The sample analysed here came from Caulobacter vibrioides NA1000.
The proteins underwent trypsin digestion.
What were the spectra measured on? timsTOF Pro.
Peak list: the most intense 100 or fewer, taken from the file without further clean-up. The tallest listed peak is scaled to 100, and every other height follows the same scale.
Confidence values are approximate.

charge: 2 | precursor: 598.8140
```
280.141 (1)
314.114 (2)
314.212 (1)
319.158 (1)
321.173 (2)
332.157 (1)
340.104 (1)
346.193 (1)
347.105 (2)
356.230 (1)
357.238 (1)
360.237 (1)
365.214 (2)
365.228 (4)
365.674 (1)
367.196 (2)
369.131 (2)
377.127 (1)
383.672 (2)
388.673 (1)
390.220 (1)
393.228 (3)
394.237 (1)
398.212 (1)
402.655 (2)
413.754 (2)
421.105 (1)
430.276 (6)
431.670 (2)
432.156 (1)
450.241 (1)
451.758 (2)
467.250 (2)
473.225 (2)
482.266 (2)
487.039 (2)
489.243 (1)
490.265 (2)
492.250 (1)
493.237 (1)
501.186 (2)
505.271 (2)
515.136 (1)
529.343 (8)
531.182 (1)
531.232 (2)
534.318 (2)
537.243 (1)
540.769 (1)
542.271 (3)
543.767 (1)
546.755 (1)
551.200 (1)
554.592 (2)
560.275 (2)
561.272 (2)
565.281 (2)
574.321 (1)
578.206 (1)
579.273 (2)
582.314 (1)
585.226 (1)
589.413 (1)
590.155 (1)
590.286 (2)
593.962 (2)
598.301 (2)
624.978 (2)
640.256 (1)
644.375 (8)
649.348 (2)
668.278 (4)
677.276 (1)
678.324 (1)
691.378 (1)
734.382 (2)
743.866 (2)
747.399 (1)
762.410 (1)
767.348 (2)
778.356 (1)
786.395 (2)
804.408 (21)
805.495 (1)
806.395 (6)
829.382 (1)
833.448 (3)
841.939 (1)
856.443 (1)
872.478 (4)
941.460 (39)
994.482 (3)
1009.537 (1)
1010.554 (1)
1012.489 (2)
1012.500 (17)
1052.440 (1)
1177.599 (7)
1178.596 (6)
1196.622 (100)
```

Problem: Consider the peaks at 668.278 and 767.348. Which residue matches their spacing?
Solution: With a residue mass of 99.068, valine (V) matches the gap of 99.070.

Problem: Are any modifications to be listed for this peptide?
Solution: Yes, record carbamidomethylation on C5.

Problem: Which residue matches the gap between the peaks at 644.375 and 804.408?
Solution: The match is cysteine (C) with carbamidomethylation: gap 160.033, residue mass 160.031.

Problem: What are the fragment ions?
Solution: 430.276 = y4, 529.343 = y5, 644.375 = y6, 804.408 = y7, 941.460 = y8, 1012.500 = y9, 542.271 = y10++, 393.228 = b4, 668.278 = b6, 767.348 = b7, 356.230 = y3-NH3, 786.395 = y7-H2O, 994.482 = y9-H2O, 365.228 = a4, 1196.622 = precursor, 280.141 = AAH internal, 369.131 = AHC[Carbamidomethyl] internal, 432.156 = C[Carbamidomethyl]DVG internal

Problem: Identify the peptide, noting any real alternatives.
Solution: LAAHC[Carbamidomethyl]DVGVVR
Certainty: 0.99

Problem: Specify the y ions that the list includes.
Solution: y4, y5, y6, y7, y8, y9 and y10.

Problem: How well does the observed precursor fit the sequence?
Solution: The calculated value is m/z 598.8139, and the resulting error is +0.2 ppm.

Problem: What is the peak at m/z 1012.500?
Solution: You are looking at y9 at m/z 1012.500, which corresponds to the last 9 residues (AHCDVGVVR), charge 1+.